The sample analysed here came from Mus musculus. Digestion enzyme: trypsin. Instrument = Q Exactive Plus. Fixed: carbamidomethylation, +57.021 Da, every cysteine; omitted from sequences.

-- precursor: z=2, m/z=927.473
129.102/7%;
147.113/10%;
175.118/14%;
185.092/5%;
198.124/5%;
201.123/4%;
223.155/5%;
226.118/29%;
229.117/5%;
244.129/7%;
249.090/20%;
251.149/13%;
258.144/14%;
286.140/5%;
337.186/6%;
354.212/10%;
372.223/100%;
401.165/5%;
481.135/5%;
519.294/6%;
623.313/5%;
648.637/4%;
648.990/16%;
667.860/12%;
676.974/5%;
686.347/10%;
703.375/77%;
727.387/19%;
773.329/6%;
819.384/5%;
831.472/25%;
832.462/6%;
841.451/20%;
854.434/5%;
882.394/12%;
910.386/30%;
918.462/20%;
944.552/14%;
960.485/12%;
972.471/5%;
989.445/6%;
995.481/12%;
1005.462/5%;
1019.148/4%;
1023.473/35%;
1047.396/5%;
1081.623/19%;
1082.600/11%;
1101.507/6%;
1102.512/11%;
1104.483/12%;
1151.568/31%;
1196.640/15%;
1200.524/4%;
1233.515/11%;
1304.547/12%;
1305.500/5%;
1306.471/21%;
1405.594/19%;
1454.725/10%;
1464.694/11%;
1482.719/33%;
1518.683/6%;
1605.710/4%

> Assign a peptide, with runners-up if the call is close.
GDLDSGLDHLKPSFPQK (confident, 99%)

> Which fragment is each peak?
y(1)-18: 129.10
y(1): 147.11
internal PS: 185.09
internal PQ-28: 198.12
internal DL-28: 201.12
internal HL-28: 223.16
internal PQ: 226.12
internal DL: 229.12
internal HL: 251.15
a(3): 258.14
b(3): 286.14
y(3)-18: 354.21
y(3): 372.22
b(4): 401.17
y(4): 519.29
y(6)-17: 686.35
y(6): 703.38
y(13)^2: 727.39
b(8): 773.33
y(7): 831.47
y(15)^2: 841.45
a(9): 882.39
b(9): 910.39
p-18^2: 918.46
y(8): 944.55
a(10): 995.48
b(10)-18: 1005.46
b(10): 1023.47
y(9): 1081.62
b(11): 1151.57
y(10): 1196.64
a(14): 1454.73
b(14): 1482.72

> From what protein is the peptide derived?
X-ray repair cross-complementing protein 5 (Xrcc5, P27641), residues 179 to 195.